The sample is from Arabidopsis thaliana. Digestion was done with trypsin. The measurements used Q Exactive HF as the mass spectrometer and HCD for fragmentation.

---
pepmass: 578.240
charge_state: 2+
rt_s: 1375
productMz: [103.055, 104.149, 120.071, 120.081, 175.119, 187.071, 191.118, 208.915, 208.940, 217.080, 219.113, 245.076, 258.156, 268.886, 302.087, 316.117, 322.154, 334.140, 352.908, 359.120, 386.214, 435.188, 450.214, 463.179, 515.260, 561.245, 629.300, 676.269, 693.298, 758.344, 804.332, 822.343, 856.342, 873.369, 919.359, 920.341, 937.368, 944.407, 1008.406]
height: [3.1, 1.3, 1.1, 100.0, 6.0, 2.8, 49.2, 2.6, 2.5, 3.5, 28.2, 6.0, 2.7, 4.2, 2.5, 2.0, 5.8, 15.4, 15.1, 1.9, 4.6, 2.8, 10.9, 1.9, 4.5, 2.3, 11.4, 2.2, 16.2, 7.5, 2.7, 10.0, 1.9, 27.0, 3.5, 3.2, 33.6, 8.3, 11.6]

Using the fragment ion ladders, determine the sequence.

Charge 2+ and m/z 578.240 put the neutral mass of the precursor at 1154.465 Da.

y fragments, read from the C-terminus, starting with one water and one proton (19.018):
y1 175.119: +156.101 = R
y2 322.154: +147.035 = M(+15.99)
y3 450.214: +128.060 = Q
y5 693.298: +243.084 = a gap that may be D + Q, or E + N, or G + W (this step gives no order)
y6 822.343: +129.045 = E
y7 937.368: +115.025 = D
y8 1008.406: +71.038 = A
Beyond the last y ion, up to the whole peptide (MH+): 147.07 = F

With a proton (1.007) as the starting point, the b ladder from the N-terminus reads:
b2 219.113: +218.106 = a gap that may be A + F (this step gives no order)
b3 334.140: +115.027 = D
b4 463.179: +129.039 = E

So far the sequence reads FADE[gap 243.084]QM[Oxidation]R, with masses in place of the unread parts.

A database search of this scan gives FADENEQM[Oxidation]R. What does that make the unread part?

243.084: NE, 243.086 by calculation
Peptide mass: 1154.466 Da (calculated).

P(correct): 0.99
Fragment matches:
120.081	immonium F
175.119	y1+
187.071	int. AD
191.118	a2+
217.080	int. DE-CO
219.113	b2+
245.076	int. DE
258.156	y2-CH4SO+
322.154	y2+
334.140	b3+
359.120	int. DEN
386.214	y3-CH4SO+
435.188	a4+
450.214	y3+
463.179	b4+
515.260	y4-CH4SO+
561.245	y4-H2O+
629.300	y5-CH4SO+
676.269	y5-NH3+
693.298	y5+
758.344	y6-CH4SO+
804.332	y6-H2O+
822.343	y6+
873.369	y7-CH4SO+
919.359	y7-H2O+
920.341	y7-NH3+
937.368	y7+
944.407	y8-CH4SO+
1008.406	y8+